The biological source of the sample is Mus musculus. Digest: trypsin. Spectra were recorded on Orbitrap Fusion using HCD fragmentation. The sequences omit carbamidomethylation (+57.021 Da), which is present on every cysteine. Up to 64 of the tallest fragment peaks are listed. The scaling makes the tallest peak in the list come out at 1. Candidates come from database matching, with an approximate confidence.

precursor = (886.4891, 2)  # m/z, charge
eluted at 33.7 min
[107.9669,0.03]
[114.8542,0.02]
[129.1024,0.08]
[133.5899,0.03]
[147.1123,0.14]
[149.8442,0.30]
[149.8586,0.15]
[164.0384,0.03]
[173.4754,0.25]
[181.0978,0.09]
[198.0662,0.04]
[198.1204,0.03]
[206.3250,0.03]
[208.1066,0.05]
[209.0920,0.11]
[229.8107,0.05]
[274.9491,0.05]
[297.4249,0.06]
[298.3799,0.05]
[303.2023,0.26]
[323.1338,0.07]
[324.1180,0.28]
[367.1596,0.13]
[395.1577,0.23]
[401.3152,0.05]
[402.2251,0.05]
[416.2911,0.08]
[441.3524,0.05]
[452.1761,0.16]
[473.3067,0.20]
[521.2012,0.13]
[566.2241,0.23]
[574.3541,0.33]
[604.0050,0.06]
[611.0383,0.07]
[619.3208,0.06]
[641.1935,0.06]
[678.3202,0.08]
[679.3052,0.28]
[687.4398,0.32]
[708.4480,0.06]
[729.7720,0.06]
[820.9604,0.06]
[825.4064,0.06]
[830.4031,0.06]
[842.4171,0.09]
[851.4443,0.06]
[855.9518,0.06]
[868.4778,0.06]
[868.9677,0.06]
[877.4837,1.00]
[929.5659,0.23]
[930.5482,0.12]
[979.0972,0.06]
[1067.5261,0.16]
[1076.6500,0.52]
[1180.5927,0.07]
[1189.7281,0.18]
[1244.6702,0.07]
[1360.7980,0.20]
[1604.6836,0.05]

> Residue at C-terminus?
Lysine, K.

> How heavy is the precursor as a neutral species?
Multiplying (m/z − 1.00728) by 2 gives a neutral mass of 1770.964 Da.

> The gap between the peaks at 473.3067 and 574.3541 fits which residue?
The gap equals 101.0474 and corresponds to threonine (T), which has a residue mass of 101.0477.

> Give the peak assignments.
877.4837 [p-H2O++], 1076.6500 [y9], 574.3541 [y6], 687.4398 [y7], 679.3052 [b7-NH3], 324.1180 [b3-NH3], 303.2023 [y3], 566.2241 [b6-NH3], 929.5659 [y8], 395.1577 [b4-NH3], 473.3067 [y5], 1360.7980 [y12], 1189.7281 [y10], 452.1761 [b5-NH3], 1067.5261 [b9-H2O], 147.1123 [y1], 209.0920 [b2-NH3], 416.2911 [y4], 129.1024 [y1-H2O], 678.3202 [b7-H2O], 323.1338 [b3-H2O], 208.1066 [b2-H2O], 198.1204 [a2]

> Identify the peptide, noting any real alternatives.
{"QPDAGNIFK[GG]ITGLGVK": 0.99}